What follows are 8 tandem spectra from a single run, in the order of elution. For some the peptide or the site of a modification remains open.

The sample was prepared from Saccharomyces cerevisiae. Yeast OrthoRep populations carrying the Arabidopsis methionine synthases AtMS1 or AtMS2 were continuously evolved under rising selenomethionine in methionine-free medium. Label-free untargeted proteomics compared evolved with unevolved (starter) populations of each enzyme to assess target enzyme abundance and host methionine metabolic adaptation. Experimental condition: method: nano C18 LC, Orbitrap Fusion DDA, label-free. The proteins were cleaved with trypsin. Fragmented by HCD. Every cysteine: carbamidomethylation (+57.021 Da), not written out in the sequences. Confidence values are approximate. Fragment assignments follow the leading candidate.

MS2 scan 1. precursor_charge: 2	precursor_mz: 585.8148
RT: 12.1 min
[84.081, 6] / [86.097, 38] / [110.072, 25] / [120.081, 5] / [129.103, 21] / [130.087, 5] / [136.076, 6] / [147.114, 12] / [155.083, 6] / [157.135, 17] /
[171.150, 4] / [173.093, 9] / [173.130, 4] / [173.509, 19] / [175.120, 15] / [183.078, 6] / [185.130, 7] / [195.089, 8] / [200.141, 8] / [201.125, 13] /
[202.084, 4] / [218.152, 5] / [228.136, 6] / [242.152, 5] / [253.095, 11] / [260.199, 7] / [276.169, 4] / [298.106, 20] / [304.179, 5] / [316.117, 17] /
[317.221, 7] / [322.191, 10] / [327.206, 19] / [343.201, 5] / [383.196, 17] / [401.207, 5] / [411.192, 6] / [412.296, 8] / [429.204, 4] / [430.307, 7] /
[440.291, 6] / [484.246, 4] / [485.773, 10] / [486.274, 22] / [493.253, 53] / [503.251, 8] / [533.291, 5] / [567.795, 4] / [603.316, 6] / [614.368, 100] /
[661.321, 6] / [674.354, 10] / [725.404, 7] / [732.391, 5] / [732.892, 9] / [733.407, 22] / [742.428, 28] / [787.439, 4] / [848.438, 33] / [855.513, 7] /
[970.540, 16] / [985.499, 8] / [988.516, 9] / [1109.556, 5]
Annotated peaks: 175.120 = y1 +R, 276.169 = y2 +T, 614.368 = y5 +PQL, 742.428 = y6 +Q, 855.513 = y7 +I, 970.540 = y8 +D, 485.773 = y8++, 316.117 = b3 +EAD, 429.204 = b4 +I, 725.404 = y6-NH3, 183.078 = b2-H2O, 298.106 = b3-H2O, 411.192 = b4-H2O, 173.093 = a2, 401.207 = a4, 343.201 = internal QLT, 86.097 = Imm-L/I
Proposed peptides:
* EADIQPQLTR 0.99

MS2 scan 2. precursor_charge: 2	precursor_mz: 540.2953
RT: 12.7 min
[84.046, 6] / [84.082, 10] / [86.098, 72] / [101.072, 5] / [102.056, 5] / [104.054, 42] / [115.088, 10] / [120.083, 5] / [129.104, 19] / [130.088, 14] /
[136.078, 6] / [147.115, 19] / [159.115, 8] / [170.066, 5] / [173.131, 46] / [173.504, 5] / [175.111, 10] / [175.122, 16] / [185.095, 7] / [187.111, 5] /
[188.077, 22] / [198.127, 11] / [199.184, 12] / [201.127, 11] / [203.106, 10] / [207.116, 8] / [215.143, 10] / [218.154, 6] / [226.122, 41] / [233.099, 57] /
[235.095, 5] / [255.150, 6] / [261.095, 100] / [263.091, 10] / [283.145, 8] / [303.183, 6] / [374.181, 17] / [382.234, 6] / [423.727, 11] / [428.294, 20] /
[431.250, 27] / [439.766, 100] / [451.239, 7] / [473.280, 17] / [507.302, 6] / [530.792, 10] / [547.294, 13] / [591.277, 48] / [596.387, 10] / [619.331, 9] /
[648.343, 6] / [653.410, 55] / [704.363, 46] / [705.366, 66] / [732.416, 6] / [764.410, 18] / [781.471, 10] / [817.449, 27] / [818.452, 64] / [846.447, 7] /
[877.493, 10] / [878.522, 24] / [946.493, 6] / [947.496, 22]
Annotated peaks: 147.115 = y1 +K, 473.280 = y4 +PQT, 764.410 = y7 +GSF, 877.493 = y8 +I, 203.106 = b2 +TT, 129.104 = y1-H2O, 130.088 = y1-NH3, 185.095 = b2-H2O, 175.111 = a2, 84.046 = Imm-Q-NH3, 84.082 = Imm-K-NH3, 86.098 = Imm-L/I, 101.072 = Imm-Q, 120.083 = Imm-F
Proposed peptides:
* TTIGSFPQTK 0.80

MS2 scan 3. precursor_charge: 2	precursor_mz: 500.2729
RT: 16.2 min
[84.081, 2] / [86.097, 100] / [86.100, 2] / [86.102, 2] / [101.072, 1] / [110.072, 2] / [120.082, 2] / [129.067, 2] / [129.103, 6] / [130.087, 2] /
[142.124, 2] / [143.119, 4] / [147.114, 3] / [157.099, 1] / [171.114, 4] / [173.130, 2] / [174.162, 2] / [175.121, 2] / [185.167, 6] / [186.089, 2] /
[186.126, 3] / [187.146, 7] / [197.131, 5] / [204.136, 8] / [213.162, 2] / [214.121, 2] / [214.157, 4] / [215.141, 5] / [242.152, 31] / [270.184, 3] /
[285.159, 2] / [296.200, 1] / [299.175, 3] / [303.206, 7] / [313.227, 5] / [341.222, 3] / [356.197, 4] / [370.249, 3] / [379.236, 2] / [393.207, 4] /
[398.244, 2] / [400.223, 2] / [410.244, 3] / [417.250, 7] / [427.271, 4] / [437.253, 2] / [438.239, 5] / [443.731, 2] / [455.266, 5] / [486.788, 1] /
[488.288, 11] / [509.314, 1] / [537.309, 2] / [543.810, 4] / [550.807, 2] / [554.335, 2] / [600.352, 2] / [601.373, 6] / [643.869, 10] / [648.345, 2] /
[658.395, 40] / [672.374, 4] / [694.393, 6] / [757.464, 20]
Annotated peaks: 147.114 = y1 +K, 648.345 = y6, 393.207 = y7++ +H, 443.731 = y8++ +T, 215.141 = b2 +LT, 129.103 = y1-H2O, 130.087 = y1-NH3, 400.223 = y4-H2O, 197.131 = b2-H2O, 187.146 = a2, 84.081 = Imm-K-NH3, 86.097 = Imm-L/I, 110.072 = Imm-H
Proposed peptides:
* LTHMVEAAK 0.50

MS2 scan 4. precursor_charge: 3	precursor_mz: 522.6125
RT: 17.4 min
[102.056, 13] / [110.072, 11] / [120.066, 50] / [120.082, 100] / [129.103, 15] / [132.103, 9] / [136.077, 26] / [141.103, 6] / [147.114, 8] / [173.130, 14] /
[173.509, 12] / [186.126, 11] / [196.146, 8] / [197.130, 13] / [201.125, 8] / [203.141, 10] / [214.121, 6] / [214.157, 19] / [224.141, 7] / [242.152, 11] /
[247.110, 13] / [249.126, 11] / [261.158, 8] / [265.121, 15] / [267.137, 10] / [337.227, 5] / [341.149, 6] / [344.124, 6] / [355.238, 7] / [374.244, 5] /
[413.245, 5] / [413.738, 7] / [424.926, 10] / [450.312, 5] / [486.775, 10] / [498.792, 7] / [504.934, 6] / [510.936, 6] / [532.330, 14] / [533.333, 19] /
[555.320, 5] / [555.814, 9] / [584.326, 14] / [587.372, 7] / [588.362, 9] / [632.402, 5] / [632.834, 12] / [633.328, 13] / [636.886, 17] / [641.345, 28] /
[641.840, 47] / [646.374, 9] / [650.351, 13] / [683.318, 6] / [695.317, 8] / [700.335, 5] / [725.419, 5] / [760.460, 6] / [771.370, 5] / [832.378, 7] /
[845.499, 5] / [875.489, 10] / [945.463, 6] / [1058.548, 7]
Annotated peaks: 120.066 = y1 +T, 267.137 = y2 +F, 242.152 = b2 +QL, 355.238 = b3 +L, 650.351 = b12++, 102.056 = y1-H2O, 249.126 = y2-H2O, 224.141 = b2-H2O, 337.227 = b3-H2O, 450.312 = b4-H2O, 587.372 = b5-H2O, 588.362 = b5-NH3, 725.419 = b6-NH3, 413.245 = b7-H2O++, 413.738 = b7-NH3++, 498.792 = b9-NH3++, 555.320 = b10-H2O++, 555.814 = b10-NH3++, 584.326 = b11-NH3++, 641.345 = b12-H2O++, 641.840 = b12-NH3++, 214.157 = a2, 344.124 = internal GNGD, 110.072 = Imm-H, 120.082 = Imm-F
Proposed peptides:
* QLLLHHTLGNGDFT 0.75

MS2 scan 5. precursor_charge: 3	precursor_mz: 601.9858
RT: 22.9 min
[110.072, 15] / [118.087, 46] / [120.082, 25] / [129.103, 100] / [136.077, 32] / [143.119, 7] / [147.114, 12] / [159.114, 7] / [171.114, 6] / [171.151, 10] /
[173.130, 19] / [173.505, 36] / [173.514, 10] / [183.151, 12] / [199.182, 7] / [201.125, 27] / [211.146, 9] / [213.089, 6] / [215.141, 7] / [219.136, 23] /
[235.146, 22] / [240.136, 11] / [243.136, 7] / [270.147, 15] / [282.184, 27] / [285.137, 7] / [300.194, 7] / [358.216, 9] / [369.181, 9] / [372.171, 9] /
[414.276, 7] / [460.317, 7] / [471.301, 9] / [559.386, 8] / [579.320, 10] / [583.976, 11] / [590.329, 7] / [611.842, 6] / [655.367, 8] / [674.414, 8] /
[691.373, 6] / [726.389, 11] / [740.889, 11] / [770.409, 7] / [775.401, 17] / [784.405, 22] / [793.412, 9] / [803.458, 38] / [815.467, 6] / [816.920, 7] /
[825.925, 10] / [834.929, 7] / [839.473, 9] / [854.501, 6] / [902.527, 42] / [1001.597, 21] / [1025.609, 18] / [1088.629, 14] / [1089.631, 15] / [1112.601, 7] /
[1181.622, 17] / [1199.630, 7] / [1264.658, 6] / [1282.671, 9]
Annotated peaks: 118.087 = y1 +V, 219.136 = y2 +T, 793.412 = b15++, 201.125 = y2-H2O, 369.181 = b3-H2O, 579.320 = b5-H2O, 726.389 = b6-H2O, 839.473 = b7-H2O, 611.842 = b10-H2O++, 740.889 = b14-H2O++, 784.405 = b15-H2O++, 834.929 = b16-H2O++, 110.072 = Imm-H, 120.082 = Imm-F
Proposed peptides:
* EEKPLFLVFHGGSGSTV 0.55

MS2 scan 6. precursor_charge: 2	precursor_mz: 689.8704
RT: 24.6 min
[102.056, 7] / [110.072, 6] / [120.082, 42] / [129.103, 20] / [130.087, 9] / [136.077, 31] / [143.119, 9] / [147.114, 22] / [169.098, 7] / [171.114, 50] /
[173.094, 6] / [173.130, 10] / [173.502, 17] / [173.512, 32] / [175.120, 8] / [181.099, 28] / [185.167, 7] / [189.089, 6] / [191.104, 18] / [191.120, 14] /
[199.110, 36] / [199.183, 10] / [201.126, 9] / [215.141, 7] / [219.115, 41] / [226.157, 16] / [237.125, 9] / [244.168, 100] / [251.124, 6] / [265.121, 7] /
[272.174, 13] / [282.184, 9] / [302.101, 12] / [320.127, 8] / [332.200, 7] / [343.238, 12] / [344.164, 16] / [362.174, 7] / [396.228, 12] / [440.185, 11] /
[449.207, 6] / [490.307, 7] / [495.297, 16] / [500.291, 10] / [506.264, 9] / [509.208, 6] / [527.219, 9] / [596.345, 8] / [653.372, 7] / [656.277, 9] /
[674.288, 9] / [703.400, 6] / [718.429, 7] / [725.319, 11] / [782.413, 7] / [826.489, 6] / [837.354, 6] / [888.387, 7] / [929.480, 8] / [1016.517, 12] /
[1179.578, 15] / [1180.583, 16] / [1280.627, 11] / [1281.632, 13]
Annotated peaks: 191.104 = y2 +TA, 219.115 = b2 +FA, 332.200 = b3 +I, 500.291 = b5 +PA, 826.489 = b8 +INV, 173.094 = y2-H2O, 191.120 = a2, 120.082 = Imm-F
Proposed peptides:
* FAIPAINVTSSSTA 0.80

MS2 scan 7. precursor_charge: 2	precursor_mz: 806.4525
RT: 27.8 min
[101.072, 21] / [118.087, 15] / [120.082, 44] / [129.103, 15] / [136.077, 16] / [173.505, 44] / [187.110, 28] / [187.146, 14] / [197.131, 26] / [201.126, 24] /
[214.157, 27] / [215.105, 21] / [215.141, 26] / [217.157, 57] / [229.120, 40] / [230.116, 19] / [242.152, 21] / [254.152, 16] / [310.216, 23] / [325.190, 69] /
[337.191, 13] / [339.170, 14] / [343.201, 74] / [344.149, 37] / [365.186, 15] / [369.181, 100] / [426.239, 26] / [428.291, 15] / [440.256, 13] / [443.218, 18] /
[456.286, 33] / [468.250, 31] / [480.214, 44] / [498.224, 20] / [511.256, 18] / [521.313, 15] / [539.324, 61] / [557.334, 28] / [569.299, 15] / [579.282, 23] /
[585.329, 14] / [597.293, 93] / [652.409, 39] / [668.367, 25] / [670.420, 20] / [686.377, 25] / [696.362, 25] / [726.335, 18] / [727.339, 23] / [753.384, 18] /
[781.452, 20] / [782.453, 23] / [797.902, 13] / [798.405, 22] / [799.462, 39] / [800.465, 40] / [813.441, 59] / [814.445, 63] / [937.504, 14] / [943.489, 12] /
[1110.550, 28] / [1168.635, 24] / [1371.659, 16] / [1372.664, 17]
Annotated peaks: 118.087 = y1 +V, 217.157 = y2 +V, 813.441 = y8, 215.141 = b2 +IT, 343.201 = b3 +Q, 456.286 = b4 +I, 557.334 = b5 +T, 670.420 = b6 +I, 799.462 = b7 +E, 197.131 = b2-H2O, 325.190 = b3-H2O, 539.324 = b5-H2O, 652.409 = b6-H2O, 781.452 = b7-H2O, 187.146 = a2, 428.291 = a4, 254.152 = internal PGV, 344.149 = internal DVE, 369.181 = internal PGVD, 443.218 = internal VDVE, 468.250 = internal PGVDV, 597.293 = internal PGVDVE, 101.072 = Imm-Q, 800.465 = b7 isotope
Proposed peptides:
* ITQITIEPGVDVEVV 0.99

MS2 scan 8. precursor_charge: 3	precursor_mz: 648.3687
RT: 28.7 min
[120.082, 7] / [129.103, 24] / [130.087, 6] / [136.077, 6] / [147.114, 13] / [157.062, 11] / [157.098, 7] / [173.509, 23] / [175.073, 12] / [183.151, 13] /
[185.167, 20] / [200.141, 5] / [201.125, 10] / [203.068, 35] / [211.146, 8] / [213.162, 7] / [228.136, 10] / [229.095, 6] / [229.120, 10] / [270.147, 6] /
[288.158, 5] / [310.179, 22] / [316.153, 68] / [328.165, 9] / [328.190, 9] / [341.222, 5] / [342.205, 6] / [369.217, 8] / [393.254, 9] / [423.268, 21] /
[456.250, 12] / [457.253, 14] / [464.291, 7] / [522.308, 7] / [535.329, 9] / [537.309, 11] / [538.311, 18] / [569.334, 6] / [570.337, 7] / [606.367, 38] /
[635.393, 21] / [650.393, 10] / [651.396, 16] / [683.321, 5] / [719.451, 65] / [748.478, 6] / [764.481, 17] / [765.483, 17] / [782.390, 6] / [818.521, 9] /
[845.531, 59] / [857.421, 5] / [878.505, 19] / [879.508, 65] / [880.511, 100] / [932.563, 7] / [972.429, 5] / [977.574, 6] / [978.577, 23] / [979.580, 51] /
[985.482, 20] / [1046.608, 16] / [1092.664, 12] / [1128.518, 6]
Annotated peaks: 522.308 = y4, 635.393 = y5 +I, 748.478 = y6 +I, 845.531 = y7 +P, 423.268 = y7++, 857.421 = b8, 985.482 = b10 +AG, 535.329 = y10-NH3++, 683.321 = b6-H2O, 782.390 = b7-H2O, 120.082 = Imm-F, 136.077 = Imm-Y
Proposed peptides:
* VYHEATVGAGLPIISFLR 0.90